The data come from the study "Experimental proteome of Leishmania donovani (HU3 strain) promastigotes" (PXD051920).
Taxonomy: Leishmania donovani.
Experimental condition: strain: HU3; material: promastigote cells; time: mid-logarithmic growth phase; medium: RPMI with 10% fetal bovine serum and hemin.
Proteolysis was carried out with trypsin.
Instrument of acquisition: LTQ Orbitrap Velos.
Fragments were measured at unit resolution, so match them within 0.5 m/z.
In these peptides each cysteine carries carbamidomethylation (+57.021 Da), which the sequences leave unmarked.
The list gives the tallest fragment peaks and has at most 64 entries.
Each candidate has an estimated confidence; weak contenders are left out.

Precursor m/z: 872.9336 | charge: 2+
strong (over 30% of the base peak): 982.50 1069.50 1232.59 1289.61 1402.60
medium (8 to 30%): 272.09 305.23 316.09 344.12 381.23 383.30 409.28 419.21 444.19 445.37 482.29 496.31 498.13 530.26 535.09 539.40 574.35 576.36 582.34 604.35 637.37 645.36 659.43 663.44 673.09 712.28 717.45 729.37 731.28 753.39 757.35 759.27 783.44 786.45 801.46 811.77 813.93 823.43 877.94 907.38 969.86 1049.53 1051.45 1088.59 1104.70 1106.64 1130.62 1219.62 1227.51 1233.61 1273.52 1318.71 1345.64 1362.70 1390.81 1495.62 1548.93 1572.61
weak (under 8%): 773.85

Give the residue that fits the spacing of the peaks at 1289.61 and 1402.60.
Observed difference: 112.99. Matching residue: leucine or isoleucine (L/I). Residue mass: 113.08.

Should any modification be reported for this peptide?
None to report.

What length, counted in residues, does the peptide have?
Its length is 14 residues.

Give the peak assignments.
ion	m/z
y3	383.30
y5	659.43
y7	982.50
y8	1069.50
y9	1232.59
y10	1289.61
y10(2+)	645.36
y11	1402.60
b11	1362.70
b11-17	1345.64
y4 or b5-17	496.31
y9 isotope	1233.61

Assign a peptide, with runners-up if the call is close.
ITQLGYSCYYIHAR
Est. probability: 0.99

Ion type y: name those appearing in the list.
y3, y5, y7, y8, y9, y10 and y11.

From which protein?
Probable eukaryotic initiation factor 4A (CGC20_0765, A0A3Q8IEU7), residues 288 to 301.